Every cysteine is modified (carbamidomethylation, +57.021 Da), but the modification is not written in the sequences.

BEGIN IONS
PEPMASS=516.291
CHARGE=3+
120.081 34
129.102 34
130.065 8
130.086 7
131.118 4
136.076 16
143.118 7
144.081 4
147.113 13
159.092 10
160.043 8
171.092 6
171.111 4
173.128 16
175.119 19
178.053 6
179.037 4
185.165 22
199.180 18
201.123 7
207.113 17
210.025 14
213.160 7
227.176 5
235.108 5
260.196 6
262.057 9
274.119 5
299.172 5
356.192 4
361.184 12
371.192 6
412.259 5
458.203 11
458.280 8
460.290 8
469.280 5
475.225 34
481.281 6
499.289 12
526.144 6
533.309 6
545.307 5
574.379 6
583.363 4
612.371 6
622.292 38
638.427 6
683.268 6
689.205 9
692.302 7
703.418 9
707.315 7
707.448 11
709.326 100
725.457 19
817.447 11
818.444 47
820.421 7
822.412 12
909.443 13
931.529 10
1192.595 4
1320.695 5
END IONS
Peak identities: 175.119 [y(1) +R], 361.184 [y(3) +GE], 475.225 [y(4) +N], 622.292 [y(5) +F], 709.326 [y(6) +S], 822.412 [y(7) +I], 909.443 [y(8) +S], 1192.595 [y(11) +PSV], 1320.695 [y(12) +K], 227.176 [b(2) +LI], 638.427 [b(6)], 725.457 [b(7) +S], 458.203 [y(4)-NH3], 692.302 [y(6)-NH3], 707.448 [b(7)-H2O], 199.180 [a(2)], 173.128 [int. SI-CO], 201.123 [int. SI], 207.113 [int. SF-CO], 235.108 [int. SF], 371.192 [int. PSVS], 412.259 [int. KPSV], 120.081 [F immonium]
Best candidate: LIKPSVSISFNGER (confidence 99%)
Theoretical neutral mass: 1545.8515 Da; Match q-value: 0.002; Measured neutral mass: 1545.851 Da

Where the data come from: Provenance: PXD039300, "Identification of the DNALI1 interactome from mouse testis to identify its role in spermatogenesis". Source species: Mus musculus. The proteins were cleaved with trypsin. Note that fragments of known charge are reported as if singly charged.